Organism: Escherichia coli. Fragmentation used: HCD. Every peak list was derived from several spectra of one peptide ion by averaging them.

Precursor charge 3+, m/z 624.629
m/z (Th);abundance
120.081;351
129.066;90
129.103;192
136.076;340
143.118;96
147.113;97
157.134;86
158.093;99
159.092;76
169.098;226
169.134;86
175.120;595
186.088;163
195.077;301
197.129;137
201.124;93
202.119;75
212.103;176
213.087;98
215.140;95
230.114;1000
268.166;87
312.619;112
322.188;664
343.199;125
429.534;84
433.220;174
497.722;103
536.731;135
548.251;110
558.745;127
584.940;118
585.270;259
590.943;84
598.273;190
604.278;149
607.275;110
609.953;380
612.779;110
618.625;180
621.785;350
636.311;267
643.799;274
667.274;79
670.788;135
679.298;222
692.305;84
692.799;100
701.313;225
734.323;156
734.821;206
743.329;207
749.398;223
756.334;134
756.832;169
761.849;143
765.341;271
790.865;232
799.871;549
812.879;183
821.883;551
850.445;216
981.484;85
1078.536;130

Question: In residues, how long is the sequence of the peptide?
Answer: Length: 16 residues.

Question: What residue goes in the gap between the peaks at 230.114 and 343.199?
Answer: It works out to 113.085, which fits leucine or isoleucine (L/I) (residue mass 113.084).

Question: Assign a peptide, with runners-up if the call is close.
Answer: TQLQDAVPMTLGQEFR with a potassium ion in place of a proton (+37.956 Da); the site is not settled
Confidence: high

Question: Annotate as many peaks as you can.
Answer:
175.120,y1
322.188,y2
636.311,y5
749.398,y6
850.445,y7
981.484,y8
1078.536,y9
701.313,y12²⁺
765.341,y13²⁺
821.883,y14²⁺
590.943,y15³⁺
230.114,b2
343.199,b3
158.093,y1-NH3
433.220,y3-H2O
692.305,y12-H2O²⁺
692.799,y12-NH3²⁺
756.334,y13-H2O²⁺
756.832,y13-NH3²⁺
812.879,y14-H2O²⁺
212.103,b2-H2O
213.087,b2-NH3
202.119,a2
618.625,parent-H2O³⁺
169.134,internal-VP-CO
186.088,internal-GQ
197.129,internal-VP
215.140,internal-TL
268.166,internal-AVP
120.081,imm F